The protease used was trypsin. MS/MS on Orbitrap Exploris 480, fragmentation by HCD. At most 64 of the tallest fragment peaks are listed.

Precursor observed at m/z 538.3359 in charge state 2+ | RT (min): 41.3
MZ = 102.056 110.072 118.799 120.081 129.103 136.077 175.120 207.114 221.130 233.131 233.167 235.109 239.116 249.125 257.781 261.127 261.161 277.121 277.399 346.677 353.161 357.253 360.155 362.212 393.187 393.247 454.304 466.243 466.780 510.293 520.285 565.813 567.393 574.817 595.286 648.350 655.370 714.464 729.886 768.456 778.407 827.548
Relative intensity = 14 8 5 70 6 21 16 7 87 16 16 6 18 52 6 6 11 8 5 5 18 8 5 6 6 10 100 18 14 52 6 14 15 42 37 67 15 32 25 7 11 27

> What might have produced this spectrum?
TFIFLPPLK [firm, 99%]

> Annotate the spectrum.
120.08 (imm F); 129.10 (y1-H2O); 221.13 (a2); 233.17 (internal FI-CO); 249.13 (b2); 261.16 (internal FI); 357.25 (y3); 362.21 (b3); 454.30 (y4); 567.39 (y5); 714.46 (y6); 827.55 (y7)

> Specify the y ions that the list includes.
y3, y4, y5, y6 and y7.

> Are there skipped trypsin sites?
No site was missed.

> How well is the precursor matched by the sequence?
Using the theoretical m/z of 538.3312, one obtains an error of +8.8 ppm.

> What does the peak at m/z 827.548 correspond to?
For m/z 827.548, the assignment is y7: the last 7 residues (IFLPPLK), charge 1+.